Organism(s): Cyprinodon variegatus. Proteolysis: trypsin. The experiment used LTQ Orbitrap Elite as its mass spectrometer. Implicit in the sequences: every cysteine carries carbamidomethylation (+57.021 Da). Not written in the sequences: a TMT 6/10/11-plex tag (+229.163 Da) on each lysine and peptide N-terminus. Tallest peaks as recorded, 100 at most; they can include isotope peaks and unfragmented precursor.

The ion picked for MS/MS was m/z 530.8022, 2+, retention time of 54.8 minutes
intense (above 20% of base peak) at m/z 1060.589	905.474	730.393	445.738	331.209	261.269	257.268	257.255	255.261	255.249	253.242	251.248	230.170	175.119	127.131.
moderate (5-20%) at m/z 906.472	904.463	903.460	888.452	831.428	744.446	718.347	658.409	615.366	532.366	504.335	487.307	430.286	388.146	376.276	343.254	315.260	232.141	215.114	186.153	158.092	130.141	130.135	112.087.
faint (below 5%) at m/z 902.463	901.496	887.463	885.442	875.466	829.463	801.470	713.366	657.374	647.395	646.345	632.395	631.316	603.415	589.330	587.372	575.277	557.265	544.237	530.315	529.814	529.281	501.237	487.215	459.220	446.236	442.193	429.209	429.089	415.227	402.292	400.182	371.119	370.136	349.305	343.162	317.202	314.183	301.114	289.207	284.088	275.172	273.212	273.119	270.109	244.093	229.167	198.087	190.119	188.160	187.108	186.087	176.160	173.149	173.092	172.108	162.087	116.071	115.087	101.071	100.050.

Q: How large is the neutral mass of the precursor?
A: 1059.590 Da, the result of (m/z minus 1.00728) times 2.

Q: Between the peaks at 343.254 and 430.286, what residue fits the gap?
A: gap=87.032; residue=serine (S); residue mass=87.032

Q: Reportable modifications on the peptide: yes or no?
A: No reportable modification.

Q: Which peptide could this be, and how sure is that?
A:
#1 ISGQDVGR - confident, 99%

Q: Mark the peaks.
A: y_1 at 175.119, y_2 at 232.141, y_3 at 331.209, y_6 at 631.316, y_7 at 718.347, b_1 at 343.254, b_2 at 430.286, b_3 at 487.307, b_4 at 615.366, b_5 at 730.393, b_6 at 829.463, y_1-NH3 at 158.092, y_2-NH3 at 215.114, y_3-NH3 at 314.183, y_4-NH3 at 429.209, y_5-NH3 at 557.265, b_5-NH3 at 713.366, a_1 at 315.260, a_2 at 402.292, a_4 at 587.372, a_6 at 801.470, precursor at 1060.589, int SGQ at 273.119, int GQD at 301.114, int QDV at 343.162, int SGQD at 388.146, int GQDV at 400.182, imm(Q) at 101.071, imm(R-NH3) at 112.087, cleaved tag at 230.170, tag reporter at 127.131, tag reporter at 130.135, tag reporter at 130.141

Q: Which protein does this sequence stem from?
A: 2-oxoadipate dehydrogenase complex component E1 (A0A3Q2CPD6), residues 596 to 603; it is shared, with other genes numbering 2.

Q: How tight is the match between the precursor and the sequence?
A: The m/z calculates to 530.8011, so the error is +2.2 ppm.

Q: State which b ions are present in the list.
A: b1, b2, b3, b4, b5 and b6.

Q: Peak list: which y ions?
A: y1, y2, y3, y6 and y7.